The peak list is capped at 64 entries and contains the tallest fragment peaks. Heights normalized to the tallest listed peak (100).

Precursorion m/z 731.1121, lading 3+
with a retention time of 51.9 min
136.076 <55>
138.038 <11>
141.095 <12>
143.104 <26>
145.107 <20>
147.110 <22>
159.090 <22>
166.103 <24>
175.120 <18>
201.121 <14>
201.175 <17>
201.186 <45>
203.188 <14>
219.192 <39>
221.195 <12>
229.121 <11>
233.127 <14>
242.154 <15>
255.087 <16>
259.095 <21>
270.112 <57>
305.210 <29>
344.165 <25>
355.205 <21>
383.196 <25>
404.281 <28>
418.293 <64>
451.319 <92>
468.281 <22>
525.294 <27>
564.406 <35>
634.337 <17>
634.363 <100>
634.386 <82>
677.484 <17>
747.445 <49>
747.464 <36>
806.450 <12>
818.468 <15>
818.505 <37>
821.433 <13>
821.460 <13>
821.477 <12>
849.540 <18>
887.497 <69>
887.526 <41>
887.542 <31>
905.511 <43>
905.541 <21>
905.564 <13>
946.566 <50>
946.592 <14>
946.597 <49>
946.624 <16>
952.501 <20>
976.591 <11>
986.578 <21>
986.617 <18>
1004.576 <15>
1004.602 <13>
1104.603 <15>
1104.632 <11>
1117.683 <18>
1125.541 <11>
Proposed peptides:
1. (itraq8)-ITDIASVLQPGDILK(itraq8) (99%)
Molecular formula: C85[13C]14H171N23[15N]2O29
Calculated mass: 2190.3085 Da
Error: +2.7 ppm
Bond coverage: 12 of 14
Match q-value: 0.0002
Protein's organism: Arachis hypogaea
Neutral mass: 2190.314 Da
Order not shown by the fragments: T2-D3, G11-D12
Peak assignments:
| m/z | ion |
|---|---|
| 634.363 | b3 |
| 451.319 | y1 |
| 418.293 | b1 |
| 270.112 | int PGD |
| 905.511 | b6 |
| 887.526 | y14(2+) |
| 818.505 | b5 |
| 747.464 | b4 |
| 564.406 | y2 |
| 383.196 | int PGDI |
| 986.578 | b7-18 |
| 1117.683 | b8 |
| 849.540 | y5 |
| 677.484 | y3 |
| 946.592 | y6 |
| 1004.602 | b7 |

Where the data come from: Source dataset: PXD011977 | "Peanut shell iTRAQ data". Sample organism: Arachis hypogaea. Sample details: run type: fraction series; material: shell; extract: high-pH reversed-phase peptide fraction; itraq channels: mixed treatment conditions. Protein digestion was performed with trypsin. Measured on TripleTOF 5600.